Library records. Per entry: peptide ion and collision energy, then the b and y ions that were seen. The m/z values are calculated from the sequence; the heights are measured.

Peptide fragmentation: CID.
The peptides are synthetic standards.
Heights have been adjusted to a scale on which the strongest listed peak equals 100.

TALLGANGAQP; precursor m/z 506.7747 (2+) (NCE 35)
173.092 2 b2
244.129 4 y2
286.176 6 b3
315.166 3 y3
372.188 5 y4
399.260 13 b4
456.282 6 b5
486.231 24 y5
527.319 21 b6
557.268 3 y6
614.289 14 y7
641.362 8 b7
698.383 1 b8
727.373 11 y8
769.420 11 b9
840.457 2 y9
897.479 100 b10
911.495 1 y10

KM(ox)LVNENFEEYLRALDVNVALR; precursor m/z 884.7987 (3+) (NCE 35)
276.138 1 b2
286.679 1 y5^2
288.203 1 y2
336.214 1 y6^2
359.240 1 y3
366.191 1 b6^2
389.222 1 b3
423.213 1 b7^2
450.269 1 y8^2
458.309 2 y4
485.788 1 y9^2
488.290 3 b4
561.268 1 b9^2
563.838 2 y10^2
572.352 3 y5
602.333 1 b5
620.380 2 y11^2
671.420 51 y6
701.912 18 y12^2
707.321 1 b11^2
731.376 2 b6
763.863 2 b12^2
766.433 22 y13^2
786.447 14 y7
830.954 8 y14^2
845.419 3 b7
877.433 1 b14^2
899.531 3 y8
904.489 10 y15^2
961.510 34 y16^2
970.568 10 y9
991.488 36 b16^2
992.487 12 b8
1026.031 23 y17^2
1083.053 100 y18^2
1098.044 2 b18^2
1121.530 13 b9
1126.669 1 y10
1132.587 57 y19^2
1147.578 2 b19^2
1183.096 2 b20^2
1189.129 77 y20^2
1239.639 14 b21^2
1250.572 2 b10
1262.647 40 y21^2
1402.817 1 y12
1413.635 1 b11
1526.720 1 b12
1531.859 1 y13
1682.821 1 b13
1753.858 1 b14
1807.970 1 y15

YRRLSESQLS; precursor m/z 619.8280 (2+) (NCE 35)
219.134 4 y2
320.172 5 b2
338.698 6 b5^2
347.193 1 y3
403.219 47 b6^2
434.225 10 y4
446.735 19 b7^2
460.246 2 y8^2
476.273 10 b3
510.765 100 b8^2
538.296 7 y9^2
563.267 2 y5
567.307 62 b9^2
589.357 18 b4
650.299 1 y6
676.389 1 b5
763.383 3 y7
805.432 8 b6
892.464 2 b7
919.484 13 y8
1020.522 4 b8
1075.585 1 y9
1133.606 1 b9

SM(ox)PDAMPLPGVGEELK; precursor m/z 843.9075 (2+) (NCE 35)
235.075 1 b2
260.197 1 y2
332.127 1 b3
389.239 1 y3
447.154 1 b4
471.269 1 y9^2
518.192 4 b5
518.282 4 y4
519.795 1 y10^2
575.304 6 y5
585.315 10 y11^2
649.232 20 b6
674.372 1 y6
678.347 1 y13^2
726.874 100 y14^2
731.393 2 y7
746.285 1 b7
800.391 1 y15^2
828.446 27 y8
859.369 7 b8
941.530 2 y9
956.422 1 b9
1013.443 1 b10
1038.583 96 y10
1112.511 5 b11
1169.533 15 b12
1169.623 15 y11
1240.661 4 y12
1298.576 1 b13
1355.688 1 y13
1427.618 1 b14
1452.740 16 y14
1540.702 1 b15

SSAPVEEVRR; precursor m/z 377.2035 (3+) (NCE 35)
166.114 1 y2^2
175.071 15 b2
175.119 15 y1
215.648 6 y3^2
246.108 3 b3
280.169 2 y4^2
331.220 1 y2
343.161 1 b4
344.690 1 y5^2
394.225 3 y6^2
430.288 1 y3
442.751 84 y7^2
478.246 100 b9^2
478.270 100 y8^2
521.786 19 y9^2
559.331 1 y4
571.272 1 b6
700.315 1 b7

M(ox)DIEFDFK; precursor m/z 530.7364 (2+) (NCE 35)
263.070 32 b2
278.642 1 y4^2
294.181 77 y2
343.163 1 y5^2
376.154 56 b3
409.208 20 y3
457.219 3 y7^2
505.196 22 b4
556.277 42 y4
652.265 8 b5
685.319 100 y5
767.292 57 b6
798.403 59 y6
913.430 13 y7
914.360 11 b7

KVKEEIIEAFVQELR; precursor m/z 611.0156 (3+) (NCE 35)
175.119 3 y1
209.126 1 y3^2
228.171 3 b2
243.158 5 b4^2
273.156 2 y4^2
288.203 15 y2
322.690 6 y5^2
356.266 3 b3
364.221 3 b6^2
396.224 9 y6^2
417.246 21 y3
420.763 16 b7^2
431.743 6 y7^2
485.284 19 b8^2
485.308 19 b4
496.264 5 y8^2
520.803 48 b9^2
545.304 73 y4
552.806 5 y9^2
594.337 28 b10^2
609.348 1 y10^2
614.351 2 b5
644.373 100 y5
707.901 24 b12^2
727.435 18 b6
738.391 3 y12^2
772.422 28 b13^2
791.441 52 y6
802.438 7 y13^2
828.964 23 b14^2
840.519 16 b7
851.972 12 y14^2
862.478 28 y7
969.562 8 b8
991.521 18 y8
1040.599 8 b9
1104.605 1 y9
1187.667 4 b10
1217.689 1 y10
1286.735 2 b11
1346.731 1 y11
1475.774 1 y12

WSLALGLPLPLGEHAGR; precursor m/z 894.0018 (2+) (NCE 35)
274.119 1 b2
303.178 1 y3
387.203 1 b3
418.722 1 y8^2
440.236 4 y4
458.240 2 b4
475.264 1 y9^2
523.791 1 y10^2
569.279 1 y5
571.324 2 b5
580.333 1 y11^2
608.844 1 y12^2
626.300 4 y6
628.345 6 b6
700.904 3 y14^2
739.385 1 y7
741.429 10 b7
778.435 1 b15^2
800.962 1 y16^2
806.946 1 b16^2
836.437 21 y8
838.482 4 b8
949.521 2 y9
951.566 3 b9
1046.574 100 y10
1048.619 17 b10
1159.658 8 y11
1161.703 2 b11
1216.680 27 y12
1218.724 6 b12
1329.764 6 y13
1347.767 1 b13
1400.801 1 y14
1484.826 1 b14
1513.885 1 y15
1555.863 1 b15
1600.917 1 y16
1612.885 1 b16

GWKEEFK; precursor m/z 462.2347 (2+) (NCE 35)
147.113 6 y1
244.108 30 b2
251.126 1 b4^2
294.181 100 y2
340.684 15 y5^2
372.203 5 b3
389.182 1 b6^2
423.224 9 y3
433.724 12 y6^2
501.246 10 b4
552.266 51 y4
630.288 82 b5
680.361 96 y5
777.357 17 b6
866.441 1 y6

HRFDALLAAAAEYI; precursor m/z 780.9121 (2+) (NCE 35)
294.167 1 b2
295.165 6 y2
424.208 1 y3
427.238 2 b7^2
441.236 1 b3
462.756 2 b8^2
495.245 2 y4
498.275 13 b9^2
533.793 21 b10^2
556.263 5 b4
566.282 3 y5
569.312 22 b11^2
627.300 3 b5
633.833 84 b12^2
637.319 6 y6
708.356 15 y7
712.383 1 y13^2
715.365 100 b13^2
740.384 7 b6
821.440 2 y8
853.468 12 b7
924.505 13 b8
934.524 2 y9
995.542 16 b9
1005.562 1 y10
1066.579 15 b10
1137.616 9 b11
1266.659 7 b12
1267.657 6 y12
1423.758 1 y13
1429.722 1 b13

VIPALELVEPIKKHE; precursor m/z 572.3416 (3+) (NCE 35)
213.160 8 b2
285.119 1 y2
310.213 1 b3
327.700 1 y5^2
376.227 1 y6^2
381.250 1 b4
413.214 1 y3
440.748 1 y7^2
490.282 1 y8^2
494.334 1 b5
541.309 1 y4
546.824 1 y9^2
611.346 1 y10^2
623.376 1 b6
654.393 1 y5
667.888 2 y11^2
703.406 1 y12^2
715.953 1 b13^2
736.460 1 b7
751.932 100 y13^2
784.482 1 b14^2
808.475 1 y14^2
835.529 1 b8
880.489 1 y7
964.571 1 b9
979.557 1 y8
1174.708 1 b11
1221.684 1 y10
1302.803 1 b12